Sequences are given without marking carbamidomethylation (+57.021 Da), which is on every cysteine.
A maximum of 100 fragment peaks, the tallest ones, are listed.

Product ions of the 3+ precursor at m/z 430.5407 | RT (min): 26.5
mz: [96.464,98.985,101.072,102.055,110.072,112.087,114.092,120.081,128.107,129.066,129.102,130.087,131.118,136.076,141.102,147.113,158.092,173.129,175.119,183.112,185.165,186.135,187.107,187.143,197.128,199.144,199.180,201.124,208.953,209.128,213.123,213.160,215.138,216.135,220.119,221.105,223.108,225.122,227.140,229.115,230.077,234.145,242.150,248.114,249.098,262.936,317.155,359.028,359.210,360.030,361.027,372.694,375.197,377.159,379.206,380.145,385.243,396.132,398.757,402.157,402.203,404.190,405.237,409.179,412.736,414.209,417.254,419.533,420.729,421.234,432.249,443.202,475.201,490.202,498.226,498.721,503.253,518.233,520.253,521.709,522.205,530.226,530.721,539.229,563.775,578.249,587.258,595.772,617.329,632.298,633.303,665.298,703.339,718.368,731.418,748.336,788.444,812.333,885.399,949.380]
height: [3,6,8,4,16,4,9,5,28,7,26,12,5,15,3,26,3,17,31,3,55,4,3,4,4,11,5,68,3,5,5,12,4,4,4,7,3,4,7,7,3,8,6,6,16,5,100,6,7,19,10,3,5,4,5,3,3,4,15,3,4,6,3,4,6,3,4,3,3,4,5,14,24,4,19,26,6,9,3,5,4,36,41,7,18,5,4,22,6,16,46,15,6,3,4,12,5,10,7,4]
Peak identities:
101.07  Imm-Q
110.07  Imm-H
112.09  Imm-R-NH3
120.08  Imm-F
158.09  y1-NH3
175.12  y1
185.17  a2
213.16  b2
379.21  int LQH
404.19  y3
443.20  y7-CH4SO^2
475.20  y7^2
518.23  y4
530.23  y8-H2O^2
530.72  y8-NH3^2
539.23  y8^2
563.78  y9-CH4SO^2
587.26  y9-NH3^2
595.77  y9^2
665.30  y5
748.34  y6-CH4SO
812.33  y6
885.40  y7-CH4SO
Call: VLQHM(+15.99)FNNDR 99%
Bond coverage: 8 of 9 | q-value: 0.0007 | Protein match: Acetyl-CoA carboxylase (WBGene00095227, A0A2A6CU41) | Protein positions: 130-139 | Protein's organism: Pristionchus pacificus | Neutral mass: 1288.600 Da | Order not fixed by the main ion series: N8-D9

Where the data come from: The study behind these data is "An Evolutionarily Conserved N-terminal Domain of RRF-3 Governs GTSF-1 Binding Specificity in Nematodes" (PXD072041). Organisms in this study: Caenorhabditis briggsae and Pristionchus pacificus. Experimental condition: material: whole animals (gravid adults); genotype: wild type; treatment: IgG control (rabbit IgG); time: adult; extract: immunoprecipitation. The proteins underwent trypsin digestion. Spectra from Q Exactive Plus, fragmentation method HCD.